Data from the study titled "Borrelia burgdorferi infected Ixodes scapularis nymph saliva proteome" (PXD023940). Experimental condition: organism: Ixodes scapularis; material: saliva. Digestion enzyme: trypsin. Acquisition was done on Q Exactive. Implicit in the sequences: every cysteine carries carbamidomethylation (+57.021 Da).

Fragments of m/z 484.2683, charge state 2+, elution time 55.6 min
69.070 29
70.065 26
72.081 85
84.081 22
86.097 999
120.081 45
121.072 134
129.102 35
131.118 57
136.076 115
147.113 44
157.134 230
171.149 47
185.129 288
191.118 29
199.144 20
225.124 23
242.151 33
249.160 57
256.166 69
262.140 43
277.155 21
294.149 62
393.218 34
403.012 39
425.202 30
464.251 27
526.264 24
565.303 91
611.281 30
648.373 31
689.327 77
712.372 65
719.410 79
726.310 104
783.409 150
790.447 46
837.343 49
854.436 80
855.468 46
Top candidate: IAAFTAVM[Oxidation]K
Confidence: 99%
Chemical formula: C44H74N10O12S
Precursor mass error: +1.2 ppm
Bond coverage: 7 of 8
Species: Ixodes scapularis
Observed mass: 966.522 Da
Order not fixed by the main ion series: I1-A2
Assigned peaks:
y1: 147.113
y2: 294.149
y3: 393.218
y4: 464.251
y5: 565.303
y6: 712.372
y7: 783.409
b2: 185.129
b3: 256.166
y1-H2O: 129.102
y6-CH4SO: 648.373
y7-CH4SO: 719.410
y8-CH4SO: 790.447
a2: 157.134
V immonium: 72.081
K-NH3 immonium: 84.081
L/I immonium: 86.097
F immonium: 120.081